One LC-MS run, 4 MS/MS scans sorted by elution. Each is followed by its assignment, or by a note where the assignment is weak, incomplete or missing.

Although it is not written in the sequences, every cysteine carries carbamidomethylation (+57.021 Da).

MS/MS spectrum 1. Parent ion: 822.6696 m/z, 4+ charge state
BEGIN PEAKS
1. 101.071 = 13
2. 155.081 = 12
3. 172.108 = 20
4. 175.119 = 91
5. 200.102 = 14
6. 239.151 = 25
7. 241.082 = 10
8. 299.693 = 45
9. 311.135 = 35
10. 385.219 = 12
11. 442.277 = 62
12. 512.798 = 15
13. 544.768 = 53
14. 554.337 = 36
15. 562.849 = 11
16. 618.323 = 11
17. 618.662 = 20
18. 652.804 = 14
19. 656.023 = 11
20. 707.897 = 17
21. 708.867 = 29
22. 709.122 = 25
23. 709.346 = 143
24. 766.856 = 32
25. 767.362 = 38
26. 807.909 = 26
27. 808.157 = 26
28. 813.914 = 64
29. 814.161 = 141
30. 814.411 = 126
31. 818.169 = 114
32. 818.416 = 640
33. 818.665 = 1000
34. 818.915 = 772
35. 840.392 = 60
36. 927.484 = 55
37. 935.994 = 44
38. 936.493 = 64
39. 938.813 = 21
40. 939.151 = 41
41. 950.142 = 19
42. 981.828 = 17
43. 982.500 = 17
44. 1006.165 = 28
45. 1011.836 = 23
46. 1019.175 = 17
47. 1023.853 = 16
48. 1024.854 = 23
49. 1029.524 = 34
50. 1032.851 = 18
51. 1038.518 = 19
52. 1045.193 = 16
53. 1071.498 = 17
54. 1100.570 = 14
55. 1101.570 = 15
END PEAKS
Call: unknown

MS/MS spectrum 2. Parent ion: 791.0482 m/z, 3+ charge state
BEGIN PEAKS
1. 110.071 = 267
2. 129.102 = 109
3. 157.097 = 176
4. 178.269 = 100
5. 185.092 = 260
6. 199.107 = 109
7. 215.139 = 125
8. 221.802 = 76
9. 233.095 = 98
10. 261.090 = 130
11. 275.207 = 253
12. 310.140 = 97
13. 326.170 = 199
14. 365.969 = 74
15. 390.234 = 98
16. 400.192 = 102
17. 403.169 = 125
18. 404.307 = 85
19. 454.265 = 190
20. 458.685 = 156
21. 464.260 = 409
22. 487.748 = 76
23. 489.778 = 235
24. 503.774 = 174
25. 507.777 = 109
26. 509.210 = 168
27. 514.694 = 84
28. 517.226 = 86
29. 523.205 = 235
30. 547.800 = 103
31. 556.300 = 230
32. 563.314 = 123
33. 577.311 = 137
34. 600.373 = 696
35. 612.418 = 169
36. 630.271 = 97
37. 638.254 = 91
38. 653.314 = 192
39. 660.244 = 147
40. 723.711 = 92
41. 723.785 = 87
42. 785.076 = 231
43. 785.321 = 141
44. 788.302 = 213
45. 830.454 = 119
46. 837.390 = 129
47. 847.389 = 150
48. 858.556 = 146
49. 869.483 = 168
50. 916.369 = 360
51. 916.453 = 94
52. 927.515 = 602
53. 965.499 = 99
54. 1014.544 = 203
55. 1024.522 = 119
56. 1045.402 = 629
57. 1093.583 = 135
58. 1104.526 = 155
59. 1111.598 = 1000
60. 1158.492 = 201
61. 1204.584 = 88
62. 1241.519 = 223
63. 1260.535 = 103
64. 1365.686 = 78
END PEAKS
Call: EVDPFILSLPPSSCMSGLMYK (prob. 15%); DQRGPYPPDVASMGMRPHGFR (prob. 10%)
More than one sequence is compatible with the scan.
Peak identities for the leading candidate: b10 = 1111.598 | b9 = 1014.544 | b10-H2O = 1093.583 | y1-H2O = 129.102 | y11 = 1260.535

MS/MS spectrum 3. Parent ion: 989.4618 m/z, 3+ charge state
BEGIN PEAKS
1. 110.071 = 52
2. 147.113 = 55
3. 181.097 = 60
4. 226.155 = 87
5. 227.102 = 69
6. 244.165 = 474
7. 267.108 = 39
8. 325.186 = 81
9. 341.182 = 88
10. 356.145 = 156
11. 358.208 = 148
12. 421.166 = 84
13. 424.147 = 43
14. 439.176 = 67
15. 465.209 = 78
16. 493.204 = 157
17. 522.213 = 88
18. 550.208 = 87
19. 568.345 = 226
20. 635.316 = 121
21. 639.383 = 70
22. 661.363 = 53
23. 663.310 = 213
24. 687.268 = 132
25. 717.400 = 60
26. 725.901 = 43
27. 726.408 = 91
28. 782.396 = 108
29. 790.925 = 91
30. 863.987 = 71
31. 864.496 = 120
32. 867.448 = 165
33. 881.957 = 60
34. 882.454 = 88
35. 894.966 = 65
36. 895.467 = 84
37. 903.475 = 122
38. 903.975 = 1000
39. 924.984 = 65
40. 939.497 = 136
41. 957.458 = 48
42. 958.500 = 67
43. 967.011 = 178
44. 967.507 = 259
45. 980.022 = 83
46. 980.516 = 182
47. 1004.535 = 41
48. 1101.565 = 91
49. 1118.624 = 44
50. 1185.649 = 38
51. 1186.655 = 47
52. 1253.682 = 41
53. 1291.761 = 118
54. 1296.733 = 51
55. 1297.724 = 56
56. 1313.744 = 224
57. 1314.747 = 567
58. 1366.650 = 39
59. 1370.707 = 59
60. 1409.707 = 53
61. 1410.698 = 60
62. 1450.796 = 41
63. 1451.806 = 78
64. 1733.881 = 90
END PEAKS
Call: MPTFESEETKDTEAPTAPQNSQLTWK (prob. 60%)
Peak identities: y9 = 1101.565 | y12 = 1370.707 | y1 = 147.113 | y8 = 1004.535

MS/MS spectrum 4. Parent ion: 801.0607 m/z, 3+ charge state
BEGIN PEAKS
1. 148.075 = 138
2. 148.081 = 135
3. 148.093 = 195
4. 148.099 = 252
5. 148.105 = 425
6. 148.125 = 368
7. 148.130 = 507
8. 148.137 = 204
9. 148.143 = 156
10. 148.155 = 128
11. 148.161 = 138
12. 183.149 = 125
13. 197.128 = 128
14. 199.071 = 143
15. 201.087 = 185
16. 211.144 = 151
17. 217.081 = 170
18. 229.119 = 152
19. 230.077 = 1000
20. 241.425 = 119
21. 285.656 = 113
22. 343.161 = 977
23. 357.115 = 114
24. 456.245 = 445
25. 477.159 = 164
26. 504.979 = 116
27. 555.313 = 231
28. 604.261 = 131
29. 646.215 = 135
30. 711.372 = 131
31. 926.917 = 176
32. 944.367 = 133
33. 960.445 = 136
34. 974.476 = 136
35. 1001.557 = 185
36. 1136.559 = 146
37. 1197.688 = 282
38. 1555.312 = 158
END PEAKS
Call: unidentified

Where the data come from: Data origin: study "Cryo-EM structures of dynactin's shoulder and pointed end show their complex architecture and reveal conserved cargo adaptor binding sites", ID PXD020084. The sample material stems from Homo sapiens. Recorded for this sample: run type: fraction series; material: purified dynactin complex from brain; treatment: BS3 crosslinking; dose: 1.5 mM BS3; time: 2 hours crosslinking at 4 °C; extract: peptide size exclusion crosslink enrichment; fraction: SEC fraction 10. Protease for the digest: trypsin. The measurements were made on Orbitrap Fusion Lumos.